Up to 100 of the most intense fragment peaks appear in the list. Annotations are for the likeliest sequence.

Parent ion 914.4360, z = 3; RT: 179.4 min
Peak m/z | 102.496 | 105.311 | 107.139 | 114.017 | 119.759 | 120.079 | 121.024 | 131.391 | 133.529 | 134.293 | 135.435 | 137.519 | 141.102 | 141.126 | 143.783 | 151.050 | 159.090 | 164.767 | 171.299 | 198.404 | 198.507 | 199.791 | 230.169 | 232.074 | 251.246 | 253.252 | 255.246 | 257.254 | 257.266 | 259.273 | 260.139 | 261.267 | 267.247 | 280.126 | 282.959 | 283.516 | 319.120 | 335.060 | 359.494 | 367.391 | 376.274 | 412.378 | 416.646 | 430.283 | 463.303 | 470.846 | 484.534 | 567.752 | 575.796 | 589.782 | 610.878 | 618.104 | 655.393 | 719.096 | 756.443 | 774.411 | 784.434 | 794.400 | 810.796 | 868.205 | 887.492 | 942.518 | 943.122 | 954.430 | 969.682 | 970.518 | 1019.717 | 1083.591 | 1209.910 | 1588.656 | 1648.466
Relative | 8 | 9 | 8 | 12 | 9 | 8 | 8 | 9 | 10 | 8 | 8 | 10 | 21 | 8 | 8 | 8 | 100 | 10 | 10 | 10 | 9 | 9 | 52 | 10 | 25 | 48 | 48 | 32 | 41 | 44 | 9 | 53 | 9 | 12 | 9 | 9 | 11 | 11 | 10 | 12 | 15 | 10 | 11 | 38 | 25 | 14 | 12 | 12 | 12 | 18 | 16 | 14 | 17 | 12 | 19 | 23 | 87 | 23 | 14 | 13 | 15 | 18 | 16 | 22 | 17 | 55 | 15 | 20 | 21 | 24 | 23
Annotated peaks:
imm. W	159.090
tag ion	230.169
y1	376.274
b2	430.283
y2	463.303
b4	655.393
a5	756.443
b5	784.434
y5	794.400
a6	942.518
y6	954.430
b6	970.518
b7	1083.591
Possible peptides:
1) (tmt)-SLPQEWLWC(cam)ATWC(cam)SDESK(tmt): 0.99
Modifications: a TMT 6/10/11-plex tag on the N-terminus, carbamidomethylation on C9, carbamidomethylation on C13 and a TMT 6/10/11-plex tag on K18; Formula: C117[13C]8H183N27[15N]2O36S2; Theoretical neutral mass: 2740.3031 Da; Precursor mass error: -6.2 ppm; Explained intensity: 35%; Bond coverage: 9 of 17; Protein: UDP-glucose:glycoprotein glucosyltransferase (MGAL_10B055210, A0A8B6CDP2); Residues: 1436-1453; Species: Mytilus galloprovincialis; Residues the ladder does not order: S1-L2, P3-Q4, W8-W12, S14-E16

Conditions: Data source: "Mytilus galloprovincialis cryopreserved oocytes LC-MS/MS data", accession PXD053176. The sample comes from Mytilus galloprovincialis. Recorded for this sample: material: oocytes; multiplexed conditions: seawater control, DMSO 1.5 M, ethylene glycol 1.5 M, each cryoprotectant with flash freezing or monitored slow freezing; fraction: 7. Cleavage enzyme: trypsin. Measurements were performed with LTQ Orbitrap Elite as the instrument.